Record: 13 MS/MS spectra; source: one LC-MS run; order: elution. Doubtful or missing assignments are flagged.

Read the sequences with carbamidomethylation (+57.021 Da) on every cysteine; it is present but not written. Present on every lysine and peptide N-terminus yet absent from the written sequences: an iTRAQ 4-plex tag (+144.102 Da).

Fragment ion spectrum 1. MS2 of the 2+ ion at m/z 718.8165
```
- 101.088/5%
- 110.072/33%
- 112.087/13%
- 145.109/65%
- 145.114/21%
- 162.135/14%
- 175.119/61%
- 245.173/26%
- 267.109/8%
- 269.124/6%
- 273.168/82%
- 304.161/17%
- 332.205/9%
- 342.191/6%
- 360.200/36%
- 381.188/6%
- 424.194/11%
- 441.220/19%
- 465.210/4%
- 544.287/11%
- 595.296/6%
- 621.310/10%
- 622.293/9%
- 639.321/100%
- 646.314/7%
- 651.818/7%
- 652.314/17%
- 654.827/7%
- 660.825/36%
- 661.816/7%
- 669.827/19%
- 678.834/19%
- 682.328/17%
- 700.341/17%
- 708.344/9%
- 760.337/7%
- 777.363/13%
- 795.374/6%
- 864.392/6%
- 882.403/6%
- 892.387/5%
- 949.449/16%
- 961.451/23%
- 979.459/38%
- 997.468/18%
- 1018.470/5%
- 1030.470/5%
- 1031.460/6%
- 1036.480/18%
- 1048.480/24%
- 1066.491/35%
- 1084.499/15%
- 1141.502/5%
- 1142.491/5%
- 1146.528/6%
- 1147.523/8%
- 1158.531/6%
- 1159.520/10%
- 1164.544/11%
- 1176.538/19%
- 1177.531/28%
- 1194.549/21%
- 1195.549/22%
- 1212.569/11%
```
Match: QSPSSS(ph)PTHER (highly likely)
Modified residues: phosphorylation on S6; Precursor error: -2.1 ppm; Cleavages seen: 7 of 10; Stretches of unproven order: P3-S4, S5-S6, P7-T8
Interpreted peaks:
ion	m/z
immonium H	110.072
immonium R-NH3	112.087
tag ion	145.109
y1	175.119
a1	245.173
internal HE	267.109
b1	273.168
y2	304.161
a2	332.205
b2-H2O	342.191
b2	360.200
y3-NH3	424.194
y3	441.220
internal PTHE	465.210
b4	544.287
y5-H2O	621.310
y5-NH3	622.293
y5	639.321
precursor-H3PO4^2	669.827
b6-H3PO4	700.341
y6-H3PO4	708.344
y7-H3PO4	795.374
y8-H3PO4	882.403
y9-H3PO4	979.459
y10-H3PO4	1066.491
b10-H3PO4	1164.544

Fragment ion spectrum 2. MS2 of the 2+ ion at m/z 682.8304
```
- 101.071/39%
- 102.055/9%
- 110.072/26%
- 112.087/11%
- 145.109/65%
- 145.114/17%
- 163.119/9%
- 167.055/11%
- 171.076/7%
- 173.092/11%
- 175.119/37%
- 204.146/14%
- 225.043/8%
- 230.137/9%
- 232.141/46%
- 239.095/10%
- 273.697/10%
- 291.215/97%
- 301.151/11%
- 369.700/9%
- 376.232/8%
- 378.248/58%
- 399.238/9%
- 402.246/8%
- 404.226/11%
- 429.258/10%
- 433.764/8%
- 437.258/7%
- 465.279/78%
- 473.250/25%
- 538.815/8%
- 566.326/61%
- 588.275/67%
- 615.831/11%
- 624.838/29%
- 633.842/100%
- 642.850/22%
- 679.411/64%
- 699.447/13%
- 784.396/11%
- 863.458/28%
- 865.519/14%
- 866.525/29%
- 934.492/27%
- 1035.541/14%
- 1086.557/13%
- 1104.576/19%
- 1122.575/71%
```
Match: STAS(ph)DLTSSK (almost certain)
Modified residues: phosphorylation on S4; Precursor error: -1.0 ppm; Cleavages seen: 7 of 9; Stretches of unproven order: T2-A3, S4-D5
Interpreted peaks:
ion	m/z
tag ion	145.109
internal TA	173.092
a1	204.146
b1	232.141
y1	291.215
a3	376.232
y2	378.248
b3	404.226
y3	465.279
b4-H3PO4	473.250
y4	566.326
b5-H3PO4	588.275
precursor-H3PO4^2	633.842
y5	679.411
y7-H3PO4	863.458
y8-H3PO4	934.492
y9-H3PO4	1035.541

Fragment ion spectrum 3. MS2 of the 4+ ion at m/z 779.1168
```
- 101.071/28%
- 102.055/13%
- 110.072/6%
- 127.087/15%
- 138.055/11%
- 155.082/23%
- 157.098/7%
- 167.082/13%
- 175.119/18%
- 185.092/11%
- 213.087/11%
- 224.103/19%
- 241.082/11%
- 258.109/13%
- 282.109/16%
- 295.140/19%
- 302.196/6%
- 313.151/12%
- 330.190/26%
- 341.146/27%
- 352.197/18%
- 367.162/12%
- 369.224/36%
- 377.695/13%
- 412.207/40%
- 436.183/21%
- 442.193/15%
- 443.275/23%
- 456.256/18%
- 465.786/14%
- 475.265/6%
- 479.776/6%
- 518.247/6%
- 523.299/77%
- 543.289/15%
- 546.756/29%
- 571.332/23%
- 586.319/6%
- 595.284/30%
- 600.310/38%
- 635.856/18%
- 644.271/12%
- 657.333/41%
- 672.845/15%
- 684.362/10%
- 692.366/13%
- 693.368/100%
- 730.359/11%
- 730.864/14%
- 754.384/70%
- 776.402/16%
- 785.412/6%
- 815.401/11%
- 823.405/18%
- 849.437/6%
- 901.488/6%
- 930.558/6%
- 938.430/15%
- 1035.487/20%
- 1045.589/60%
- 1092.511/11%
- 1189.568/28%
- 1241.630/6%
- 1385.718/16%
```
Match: GQLQSKDPQDPSQEPGPDS(ph)PGGSSPPR (almost certain)
Modified residues: phosphorylation on S19; Precursor error: +1.2 ppm; Cleavages seen: 17 of 26; Stretches of unproven order: G1-Q2, S5-K6, P8-Q9, P11-S12, P15-S19
Interpreted peaks:
ion	m/z
immonium Q	101.071
immonium E	102.055
internal PG-CO	127.087
internal PG	155.082
internal PS-CO	157.098
internal PS-H2O	167.082
y1	175.119
internal PS	185.092
internal DP	213.087
internal QE	258.109
internal PSQ-H2O	295.140
a2	302.196
internal PSQ	313.151
b2	330.190
internal DPQ	341.146
y3-NH3	352.197
internal PGPD	367.162
y3	369.224
y8^2	377.695
y9-H3PO4^2	412.207
internal PSQE	442.193
b3	443.275
y4	456.256
b6^2	465.786
internal SKD	475.265
y11-H3PO4^2	518.247
b7^2	523.299
y5	543.289
y12-H3PO4^2	546.756
b4	571.332
y13-H3PO4^2	595.284
y6	600.310
b9^2	635.856
y13^2	644.271
y7	657.333
b10-H2O^2	684.362
b10^2	693.368
y8	754.384
b12-H2O^2	776.402
b12^2	785.412
y9-H3PO4	823.405
b13^2	849.437
b6	930.558
y10-H3PO4	938.430
y11-H3PO4	1035.487
b7	1045.589
y12-H3PO4	1092.511
y13-H3PO4	1189.568
b10	1385.718

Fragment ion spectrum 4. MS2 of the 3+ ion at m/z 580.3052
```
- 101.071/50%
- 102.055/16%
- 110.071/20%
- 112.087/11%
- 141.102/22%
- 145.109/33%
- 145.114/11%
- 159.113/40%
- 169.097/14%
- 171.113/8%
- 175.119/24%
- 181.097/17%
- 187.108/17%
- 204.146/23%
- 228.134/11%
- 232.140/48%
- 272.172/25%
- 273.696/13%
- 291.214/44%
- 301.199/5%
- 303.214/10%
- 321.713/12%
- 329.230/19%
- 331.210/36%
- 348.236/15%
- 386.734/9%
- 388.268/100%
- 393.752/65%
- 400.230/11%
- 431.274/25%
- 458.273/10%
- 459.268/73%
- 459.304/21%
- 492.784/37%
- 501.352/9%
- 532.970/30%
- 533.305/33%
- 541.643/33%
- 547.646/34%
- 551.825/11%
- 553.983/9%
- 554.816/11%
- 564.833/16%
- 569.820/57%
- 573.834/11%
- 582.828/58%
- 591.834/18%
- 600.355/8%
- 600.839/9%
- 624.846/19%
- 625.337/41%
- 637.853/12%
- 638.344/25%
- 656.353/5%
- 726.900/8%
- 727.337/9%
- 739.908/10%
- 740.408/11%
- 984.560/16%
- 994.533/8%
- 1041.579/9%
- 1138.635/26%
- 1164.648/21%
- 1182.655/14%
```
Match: SVQPTS(ph)EERIPK (highly likely)
Modified residues: phosphorylation on S6; Precursor error: +1.8 ppm; Cleavages seen: 9 of 11; Stretches of unproven order: P4-S6
Interpreted peaks:
ion	m/z
immonium Q	101.071
immonium E	102.055
immonium R-NH3	112.087
tag ion	145.109
a1	204.146
b1	232.140
y1	291.214
a2	303.214
y4^2	329.230
b2	331.210
y2	388.268
y5^2	393.752
a3	431.274
y6^2	458.273
b3	459.268
y7-H3PO4^2	492.784
y3	501.352
precursor-H3PO4^3	547.646
y9-H3PO4^2	591.834
y7-H3PO4	984.560
y9-H3PO4	1182.655

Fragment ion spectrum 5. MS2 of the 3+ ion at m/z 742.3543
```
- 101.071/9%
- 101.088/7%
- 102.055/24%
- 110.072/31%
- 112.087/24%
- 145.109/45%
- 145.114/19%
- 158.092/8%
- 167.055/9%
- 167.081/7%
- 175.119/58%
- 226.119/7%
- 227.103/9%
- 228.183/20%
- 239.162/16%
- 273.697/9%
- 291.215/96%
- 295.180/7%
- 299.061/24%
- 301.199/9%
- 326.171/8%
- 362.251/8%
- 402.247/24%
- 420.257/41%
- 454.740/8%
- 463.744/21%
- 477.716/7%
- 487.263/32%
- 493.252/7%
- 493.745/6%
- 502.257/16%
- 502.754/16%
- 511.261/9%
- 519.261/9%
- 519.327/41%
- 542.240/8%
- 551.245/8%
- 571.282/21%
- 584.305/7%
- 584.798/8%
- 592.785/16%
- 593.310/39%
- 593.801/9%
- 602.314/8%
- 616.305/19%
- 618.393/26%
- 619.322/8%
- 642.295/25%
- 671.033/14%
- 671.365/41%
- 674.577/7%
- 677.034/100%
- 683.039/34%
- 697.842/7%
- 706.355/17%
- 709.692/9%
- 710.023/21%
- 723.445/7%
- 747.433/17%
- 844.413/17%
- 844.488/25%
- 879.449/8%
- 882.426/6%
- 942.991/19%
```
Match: S(ph)SRRSSSELS(ph)PEVVEK (less likely); else SSRRSSS(ph)ELS(ph)PEVVEK (less likely); else SS(ph)RRSSSELS(ph)PEVVEK (less likely); else SSRRSS(ph)SELS(ph)PEVVEK (less likely)
These differ only in where the modification sits.
Interpreted peaks (top candidate):
ion	m/z
immonium E	102.055
immonium R-NH3	112.087
tag ion	145.109
y1	291.215
internal PEV	326.171
y2-H2O	402.247
y2	420.257
b7-H2O^2	477.716
b8-H3PO4^2	502.257
y3	519.327
b8-H2O^2	542.240
b8^2	551.245
y4	618.393
b10-H3PO4^2	642.295
precursor-H3PO4^3	709.692
precursor-H3PO4^3 iso1	710.023
y5	747.433
y6	844.488

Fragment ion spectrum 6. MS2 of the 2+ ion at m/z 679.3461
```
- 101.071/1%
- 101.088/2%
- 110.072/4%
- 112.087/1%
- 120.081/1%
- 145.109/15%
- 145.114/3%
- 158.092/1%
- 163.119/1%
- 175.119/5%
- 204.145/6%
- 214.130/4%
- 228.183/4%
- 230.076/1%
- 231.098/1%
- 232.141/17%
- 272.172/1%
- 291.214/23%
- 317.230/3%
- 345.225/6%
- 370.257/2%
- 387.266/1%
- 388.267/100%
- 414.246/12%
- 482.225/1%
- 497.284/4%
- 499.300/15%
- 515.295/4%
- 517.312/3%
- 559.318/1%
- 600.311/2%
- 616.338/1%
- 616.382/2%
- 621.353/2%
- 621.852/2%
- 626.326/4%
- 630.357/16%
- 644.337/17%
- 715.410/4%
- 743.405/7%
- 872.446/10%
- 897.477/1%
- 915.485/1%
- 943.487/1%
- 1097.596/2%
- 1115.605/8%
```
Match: SLS(ph)TEVEPK (highly likely); else SLST(ph)EVEPK (less likely)
These differ only in where the modification sits.
Modified residues: phosphorylation on S3; Precursor error: -0.4 ppm; Cleavages seen: 6 of 8; Stretches of unproven order: S3-E5
Interpreted peaks (top candidate):
ion	m/z
tag ion	145.109
a1	204.145
internal TE	231.098
b1	232.141
y1	291.214
a2	317.230
b2	345.225
y2-H2O	370.257
y2	388.267
b3-H3PO4	414.246
y3-H2O	499.300
b4-H3PO4	515.295
y3	517.312
y4	616.382
precursor-H3PO4^2	630.357
b5-H3PO4	644.337
b6-H3PO4	743.405
b7-H3PO4	872.446
y7-H3PO4	915.485

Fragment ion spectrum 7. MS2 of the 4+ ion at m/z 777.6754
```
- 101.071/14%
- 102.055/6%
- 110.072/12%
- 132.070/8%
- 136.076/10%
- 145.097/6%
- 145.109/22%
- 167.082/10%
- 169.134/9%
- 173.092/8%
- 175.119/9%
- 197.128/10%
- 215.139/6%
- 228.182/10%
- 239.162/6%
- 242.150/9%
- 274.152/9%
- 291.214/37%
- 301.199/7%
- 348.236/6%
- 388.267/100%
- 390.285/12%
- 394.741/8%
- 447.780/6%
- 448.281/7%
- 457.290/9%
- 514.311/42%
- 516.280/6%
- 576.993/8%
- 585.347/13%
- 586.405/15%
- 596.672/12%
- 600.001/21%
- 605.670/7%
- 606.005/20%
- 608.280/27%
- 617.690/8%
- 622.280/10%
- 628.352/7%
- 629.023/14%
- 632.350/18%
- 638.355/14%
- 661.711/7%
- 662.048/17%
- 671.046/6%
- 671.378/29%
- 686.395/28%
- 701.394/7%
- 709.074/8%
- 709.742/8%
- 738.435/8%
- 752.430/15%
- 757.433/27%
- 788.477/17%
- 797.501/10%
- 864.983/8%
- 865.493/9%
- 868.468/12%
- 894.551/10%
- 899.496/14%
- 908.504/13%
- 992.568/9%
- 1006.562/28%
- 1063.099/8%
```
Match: ELEKPMQSKPQSPVIQATAGS(ph)PK (almost certain)
Modified residues: phosphorylation on S21; Precursor error: +4.5 ppm; Cleavages seen: 11 of 22; Stretches of unproven order: L2-E3, P5-K9, P10-Q11, Q16-S21
Interpreted peaks:
ion	m/z
immonium Q	101.071
immonium E	102.055
internal AT-CO	145.097
tag ion	145.109
internal PV-CO	169.134
internal AT	173.092
internal PV	197.128
internal IQ	242.150
b1	274.152
y1	291.214
y2	388.267
b4^2	394.741
y3-H3PO4	457.290
y4-H3PO4	514.311
b3	516.280
b11^3	576.993
y5-H3PO4	585.347
b12^3	606.005
b13^3	638.355
b14^3	671.378
y6-H3PO4	686.395
b15^3	709.074
b9^2	752.430
y7-H3PO4	757.433
b4	788.477
b11^2	864.983
b11^2 iso1	865.493
b12-H2O^2	899.496
b12^2	908.504
b14^2	1006.562
b15^2	1063.099

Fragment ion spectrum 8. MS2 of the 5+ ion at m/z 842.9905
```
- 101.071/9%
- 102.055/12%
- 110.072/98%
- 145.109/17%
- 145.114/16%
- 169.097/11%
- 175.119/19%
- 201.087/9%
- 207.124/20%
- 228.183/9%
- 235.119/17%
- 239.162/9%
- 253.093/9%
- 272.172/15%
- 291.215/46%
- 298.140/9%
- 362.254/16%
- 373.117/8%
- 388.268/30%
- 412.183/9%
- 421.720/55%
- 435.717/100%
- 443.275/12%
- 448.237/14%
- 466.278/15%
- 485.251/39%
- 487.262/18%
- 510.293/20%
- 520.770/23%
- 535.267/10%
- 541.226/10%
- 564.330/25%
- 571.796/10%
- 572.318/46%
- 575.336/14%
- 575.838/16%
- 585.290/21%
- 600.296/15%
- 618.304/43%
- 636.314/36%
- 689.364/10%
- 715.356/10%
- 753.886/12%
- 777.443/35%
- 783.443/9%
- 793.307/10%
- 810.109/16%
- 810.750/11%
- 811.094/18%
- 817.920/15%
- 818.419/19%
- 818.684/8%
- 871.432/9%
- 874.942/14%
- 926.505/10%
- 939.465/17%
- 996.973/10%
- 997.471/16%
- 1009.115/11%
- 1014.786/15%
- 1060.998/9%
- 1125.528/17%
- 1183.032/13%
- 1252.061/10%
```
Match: TAMSTPHVAEPAENEHDEQDENGAEASAELRADAMAK (almost certain)
Modified residues: only the fixed ones; Precursor error: +2.4 ppm; Cleavages seen: 20 of 36; Stretches of unproven order: T1-M3, P6-H7, P11-H16, G23-A24, A26-E29, L30-D33, A34-M35
Interpreted peaks:
ion	m/z
immonium Q	101.071
immonium E	102.055
immonium H	110.072
tag ion	145.109
internal PA	169.097
internal AE	201.087
internal PH-CO	207.124
internal PH	235.119
internal HD	253.093
y1	291.215
internal AEP	298.140
y2	362.254
internal PAEN	412.183
b7^2	435.717
b3	448.237
b8^2	485.251
y8^2	510.293
b9^2	520.770
b4	535.267
internal PAENE	541.226
y4	564.330
b10^2	585.290
b5-H2O	618.304
b5	636.314
y12^2	689.364
b6-H2O	715.356
y13^2	753.886
y15^2	817.920
y15^2 iso1	818.419
y16^2	874.942
y17^2	939.465
y18^2	996.973
y18^2 iso1	997.471
y27^3	1014.786
y19^2	1060.998
y20^2	1125.528
y21^2	1183.032

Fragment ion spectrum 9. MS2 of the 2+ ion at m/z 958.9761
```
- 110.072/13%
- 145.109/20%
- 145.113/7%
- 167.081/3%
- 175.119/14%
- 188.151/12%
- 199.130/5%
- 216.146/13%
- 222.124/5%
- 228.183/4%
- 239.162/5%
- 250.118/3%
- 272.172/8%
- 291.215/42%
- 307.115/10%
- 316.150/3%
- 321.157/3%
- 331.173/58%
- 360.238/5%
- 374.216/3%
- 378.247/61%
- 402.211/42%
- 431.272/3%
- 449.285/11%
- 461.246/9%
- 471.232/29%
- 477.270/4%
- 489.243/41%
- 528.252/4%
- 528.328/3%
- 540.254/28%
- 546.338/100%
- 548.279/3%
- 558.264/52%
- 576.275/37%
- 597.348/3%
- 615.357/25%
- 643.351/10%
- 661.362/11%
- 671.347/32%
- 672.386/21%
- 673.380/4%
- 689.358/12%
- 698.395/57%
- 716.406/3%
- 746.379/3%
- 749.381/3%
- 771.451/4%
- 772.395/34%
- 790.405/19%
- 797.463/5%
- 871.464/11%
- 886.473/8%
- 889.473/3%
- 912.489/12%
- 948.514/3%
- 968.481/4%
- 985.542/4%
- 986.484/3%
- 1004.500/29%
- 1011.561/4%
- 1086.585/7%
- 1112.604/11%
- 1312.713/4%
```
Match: ADASSLTVDVTS(ph)PASK (highly likely)
Modified residues: phosphorylation on S12; Precursor error: -0.4 ppm; Cleavages seen: 13 of 15; Stretches of unproven order: V10-S12
Interpreted peaks:
ion	m/z
tag ion	145.109
a1	188.151
b1	216.146
y1	291.215
internal TVD	316.150
b2	331.173
y2-H2O	360.238
a3	374.216
y2	378.247
b3	402.211
y3-H2O	431.272
y3	449.285
a4	461.246
b4-H2O	471.232
b4	489.243
y4-H2O	528.328
y4	546.338
a5	548.279
b5-H2O	558.264
b5	576.275
y5-H3PO4	615.357
a6	661.362
y11^2	671.347
b6	689.358
y6-H3PO4	716.406
b7-H2O	772.395
b7	790.405
b8-H2O	871.464
b8	889.473
b9-H2O	986.484
b9	1004.500

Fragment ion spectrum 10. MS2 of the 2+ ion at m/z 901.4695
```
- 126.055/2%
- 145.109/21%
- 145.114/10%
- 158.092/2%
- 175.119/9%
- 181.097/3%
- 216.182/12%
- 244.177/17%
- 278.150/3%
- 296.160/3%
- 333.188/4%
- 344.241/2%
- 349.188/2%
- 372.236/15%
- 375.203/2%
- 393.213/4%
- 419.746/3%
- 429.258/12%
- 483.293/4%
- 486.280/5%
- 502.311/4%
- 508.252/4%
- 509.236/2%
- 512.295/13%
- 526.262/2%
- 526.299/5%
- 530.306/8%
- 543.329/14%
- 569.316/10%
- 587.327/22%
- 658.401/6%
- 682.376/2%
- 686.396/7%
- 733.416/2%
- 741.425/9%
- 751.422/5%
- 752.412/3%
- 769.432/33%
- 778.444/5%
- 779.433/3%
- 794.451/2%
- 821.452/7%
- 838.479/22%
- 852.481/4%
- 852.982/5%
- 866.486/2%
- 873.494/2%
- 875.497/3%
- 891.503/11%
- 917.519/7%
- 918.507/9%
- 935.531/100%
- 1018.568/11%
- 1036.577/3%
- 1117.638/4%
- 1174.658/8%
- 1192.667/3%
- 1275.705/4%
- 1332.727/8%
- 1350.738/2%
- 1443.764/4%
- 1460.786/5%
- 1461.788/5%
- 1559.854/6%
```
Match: VQGTGVT(ph)PPPTPLGTR (almost certain)
Modified residues: phosphorylation on T7; Precursor error: -0.7 ppm; Cleavages seen: 12 of 15; Stretches of unproven order: P10-T11, P12-L13, G14-T15
Interpreted peaks:
ion	m/z
tag ion	145.109
y1-NH3	158.092
y1	175.119
a1	216.182
b1	244.177
internal PPT-H2O	278.150
internal PPT	296.160
y3	333.188
a2	344.241
b2	372.236
internal PPPT	393.213
y8^2	419.746
b3	429.258
a4	502.311
b4-H2O	512.295
y5-NH3	526.299
b4	530.306
y5	543.329
b5-H2O	569.316
b5	587.327
a6	658.401
b6	686.396
y7	741.425
b7-H3PO4	769.432
y8-NH3	821.452
y8	838.479
precursor-H3PO4^2	852.481
precursor-H3PO4^2 iso1	852.982
b8-H3PO4	866.486
y9-H2O	917.519
y9-NH3	918.507
y9	935.531
y10-H3PO4	1018.568
y11-H3PO4	1117.638
y12-H3PO4	1174.658
y13-H3PO4	1275.705
y14-H3PO4	1332.727
y15-H3PO4	1460.786
y15-H3PO4 iso1	1461.788

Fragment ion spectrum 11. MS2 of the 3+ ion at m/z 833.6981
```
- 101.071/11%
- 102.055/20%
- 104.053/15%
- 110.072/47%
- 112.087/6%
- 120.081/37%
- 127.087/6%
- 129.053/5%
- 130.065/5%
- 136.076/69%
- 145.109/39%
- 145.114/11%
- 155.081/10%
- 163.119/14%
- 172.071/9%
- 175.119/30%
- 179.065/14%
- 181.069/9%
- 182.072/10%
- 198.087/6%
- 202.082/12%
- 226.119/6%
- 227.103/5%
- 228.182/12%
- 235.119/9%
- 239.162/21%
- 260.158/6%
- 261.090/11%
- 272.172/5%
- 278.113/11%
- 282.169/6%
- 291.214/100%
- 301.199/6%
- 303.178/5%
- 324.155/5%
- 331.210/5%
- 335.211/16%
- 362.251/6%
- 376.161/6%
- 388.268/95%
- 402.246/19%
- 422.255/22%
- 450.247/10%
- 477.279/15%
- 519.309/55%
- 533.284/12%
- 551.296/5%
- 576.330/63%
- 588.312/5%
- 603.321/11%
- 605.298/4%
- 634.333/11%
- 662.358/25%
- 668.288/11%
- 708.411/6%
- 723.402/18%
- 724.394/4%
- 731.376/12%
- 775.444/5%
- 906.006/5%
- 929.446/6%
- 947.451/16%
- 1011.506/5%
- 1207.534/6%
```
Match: SVASNQSEMEY(ph)SSLQDMPK (less likely); else SVASNQSEMEYSS(ph)LQDMPK (less likely); else SVASNQSEMEYS(ph)SLQDMPK (less likely)
These differ only in where the modification sits.
Interpreted peaks (top candidate):
ion	m/z
immonium Q	101.071
immonium E	102.055
immonium M	104.053
immonium Y	136.076
tag ion	145.109
y3^2	260.158
y1	291.214
b2	331.210
y2	388.268
b3	402.246
y3	519.309
b5	603.321
y4	634.333
b6	731.376
b8-H2O	929.446
b8	947.451
b10	1207.534

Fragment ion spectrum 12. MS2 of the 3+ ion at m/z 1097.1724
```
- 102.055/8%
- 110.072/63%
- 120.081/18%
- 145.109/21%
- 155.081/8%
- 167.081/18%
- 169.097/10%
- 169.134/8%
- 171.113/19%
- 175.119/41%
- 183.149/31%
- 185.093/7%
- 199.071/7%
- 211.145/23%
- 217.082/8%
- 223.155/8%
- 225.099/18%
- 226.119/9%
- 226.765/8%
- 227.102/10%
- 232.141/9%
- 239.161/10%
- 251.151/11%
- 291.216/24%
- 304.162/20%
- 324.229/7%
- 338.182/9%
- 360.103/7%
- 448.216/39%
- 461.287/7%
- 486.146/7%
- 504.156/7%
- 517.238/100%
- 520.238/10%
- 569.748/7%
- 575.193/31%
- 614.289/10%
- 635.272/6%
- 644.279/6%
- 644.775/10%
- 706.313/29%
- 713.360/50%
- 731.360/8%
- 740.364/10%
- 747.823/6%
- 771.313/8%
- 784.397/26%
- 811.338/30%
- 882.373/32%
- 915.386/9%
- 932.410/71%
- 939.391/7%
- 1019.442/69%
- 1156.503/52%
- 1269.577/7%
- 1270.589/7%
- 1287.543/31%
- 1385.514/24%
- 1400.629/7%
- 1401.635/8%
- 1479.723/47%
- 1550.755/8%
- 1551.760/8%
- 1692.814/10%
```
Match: STDS(ph)PVAGSEDDLVAAAPLLHSPEWSEER (almost certain)
Modified residues: phosphorylation on S4; Precursor error: +0.3 ppm; Cleavages seen: 17 of 28; Stretches of unproven order: T2-D3, S4-V6, S9-D12, L13-V14, P18-L19, P23-E24, S26-E27
Interpreted peaks:
ion	m/z
immonium E	102.055
immonium H	110.072
tag ion	145.109
internal SP-H2O	167.081
internal AP	169.097
internal VA	171.113
y1	175.119
internal PL-CO	183.149
internal SP	185.093
internal TD-H2O	199.071
internal PL	211.145
internal TD	217.082
internal LH-CO	223.155
internal HS	225.099
internal PE	227.102
b1	232.141
internal LH	251.151
y2	304.162
internal PLL	324.229
internal LHS	338.182
internal EDD	360.103
b3	448.216
internal PLLH	461.287
b4-H3PO4	517.238
y4	520.238
y9-H2O^2	569.748
b5-H3PO4	614.289
y5	706.313
b6-H3PO4	713.360
y12-H2O^2	731.360
y12^2	740.364
b7-H3PO4	784.397
b6	811.338
b7	882.373
y7-NH3	915.386
y7	932.410
b8	939.391
y8	1019.442
y9	1156.503
y10	1269.577
y10 iso1	1270.589
b12-H3PO4	1287.543
b12	1385.514
b13-H3PO4	1400.629
b13-H3PO4 iso1	1401.635
y12	1479.723
y13	1550.755
y13 iso1	1551.760
y15	1692.814

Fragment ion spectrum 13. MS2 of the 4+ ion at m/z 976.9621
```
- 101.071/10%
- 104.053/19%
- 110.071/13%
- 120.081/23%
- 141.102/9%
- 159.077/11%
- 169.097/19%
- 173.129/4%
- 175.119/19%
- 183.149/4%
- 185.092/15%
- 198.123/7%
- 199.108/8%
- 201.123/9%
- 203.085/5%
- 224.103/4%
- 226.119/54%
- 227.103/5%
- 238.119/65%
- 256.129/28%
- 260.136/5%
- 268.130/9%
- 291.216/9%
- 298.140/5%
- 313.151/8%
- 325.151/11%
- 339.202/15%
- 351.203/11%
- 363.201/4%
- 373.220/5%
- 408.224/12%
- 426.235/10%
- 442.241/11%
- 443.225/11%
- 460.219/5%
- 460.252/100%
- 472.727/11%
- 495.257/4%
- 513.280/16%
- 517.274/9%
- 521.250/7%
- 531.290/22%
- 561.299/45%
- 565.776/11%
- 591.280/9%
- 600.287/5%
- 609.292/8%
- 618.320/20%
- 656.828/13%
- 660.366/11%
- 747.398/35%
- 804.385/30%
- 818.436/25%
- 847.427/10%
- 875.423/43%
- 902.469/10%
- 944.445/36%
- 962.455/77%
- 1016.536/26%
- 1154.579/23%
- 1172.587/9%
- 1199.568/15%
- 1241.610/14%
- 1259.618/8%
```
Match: DISASEGASPASLMAMGTTSPQLSLSSS(ph)PTASVTPSTR (about even); else DISASEGASPASLMAMGTTSPQLSLSS(ph)SPTASVTPSTR (less likely); else DISASEGASPAS(ph)LMAMGTTSPQLSLSSSPTASVTPSTR (less likely)
These differ only in where the modification sits.
Interpreted peaks (top candidate):
ion	m/z
immonium Q	101.071
immonium M	104.053
internal PA-CO	141.102
internal SA	159.077
internal PA	169.097
internal IS-CO	173.129
y1	175.119
internal SP	185.092
internal PQ-CO	198.123
internal PT	199.108
internal IS	201.123
internal MA	203.085
internal PQ	226.119
internal ASP-H2O	238.119
internal ASP	256.129
b1	260.136
internal SPQ	313.151
internal PQL	339.202
y3	363.201
b2	373.220
internal SPQL	426.235
b3-H2O	442.241
y4-NH3	443.225
b3	460.252
b4-H2O	513.280
b4	531.290
y5	561.299
b5	618.320
y6	660.366
y7	747.398
b7	804.385
y8	818.436
a8	847.427
b8	875.423
b9-H2O	944.445
b9	962.455
y10	1016.536
y12-H3PO4	1172.587
b12-H2O	1199.568
y13-H3PO4	1259.618

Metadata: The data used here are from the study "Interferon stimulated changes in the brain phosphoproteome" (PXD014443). The sample under study is from Mus musculus. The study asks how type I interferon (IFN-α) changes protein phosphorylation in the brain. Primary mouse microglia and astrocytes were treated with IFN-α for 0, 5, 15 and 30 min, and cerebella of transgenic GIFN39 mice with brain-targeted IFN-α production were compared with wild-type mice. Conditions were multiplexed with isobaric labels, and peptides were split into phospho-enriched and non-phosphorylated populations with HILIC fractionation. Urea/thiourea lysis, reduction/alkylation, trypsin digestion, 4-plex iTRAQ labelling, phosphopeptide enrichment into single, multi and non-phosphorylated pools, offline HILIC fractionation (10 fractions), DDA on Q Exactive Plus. Conditions of this sample: material: primary astrocytes; extract: singly phosphorylated peptides; fraction: 2. Protein cleavage by trypsin.